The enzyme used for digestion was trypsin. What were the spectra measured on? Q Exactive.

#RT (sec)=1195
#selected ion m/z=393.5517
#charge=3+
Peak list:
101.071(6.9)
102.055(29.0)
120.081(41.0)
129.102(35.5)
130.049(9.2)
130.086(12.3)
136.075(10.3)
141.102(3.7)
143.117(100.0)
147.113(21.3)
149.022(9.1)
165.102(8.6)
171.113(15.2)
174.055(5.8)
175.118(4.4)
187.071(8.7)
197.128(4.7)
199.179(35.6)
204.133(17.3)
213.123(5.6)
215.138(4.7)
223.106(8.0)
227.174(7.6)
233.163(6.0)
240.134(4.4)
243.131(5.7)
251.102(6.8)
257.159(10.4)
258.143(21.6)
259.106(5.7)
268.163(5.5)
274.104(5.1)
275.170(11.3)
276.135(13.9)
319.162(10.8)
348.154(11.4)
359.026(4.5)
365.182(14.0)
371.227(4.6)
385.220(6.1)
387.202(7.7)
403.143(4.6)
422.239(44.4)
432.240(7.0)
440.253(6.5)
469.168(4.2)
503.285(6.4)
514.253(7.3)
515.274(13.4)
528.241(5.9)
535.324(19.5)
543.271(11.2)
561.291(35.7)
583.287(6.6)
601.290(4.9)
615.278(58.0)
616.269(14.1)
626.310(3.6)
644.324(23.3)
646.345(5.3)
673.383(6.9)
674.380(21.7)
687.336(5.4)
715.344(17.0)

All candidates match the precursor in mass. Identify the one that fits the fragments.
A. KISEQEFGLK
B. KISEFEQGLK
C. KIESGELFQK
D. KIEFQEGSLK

Final answer: C, KIESGELFQK.

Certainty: 0.98
Ion assignments:
422.239 → y_3
120.081 → immonium F
129.102 → y_1-H2O
102.055 → immonium E
644.324 → b_6
258.143 → b_5++
147.113 → y_1
535.324 → y_4
515.274 → b_5
130.086 → y_1-NH3
275.170 → y_2
257.159 → y_2-H2O
101.071 → immonium Q
440.253 → b_4-H2O
268.163 → y_4++
646.345 → y_5-H2O
274.104 → internal-ESG
403.143 → internal-ESGE
371.227 → b_3
626.310 → b_6-H2O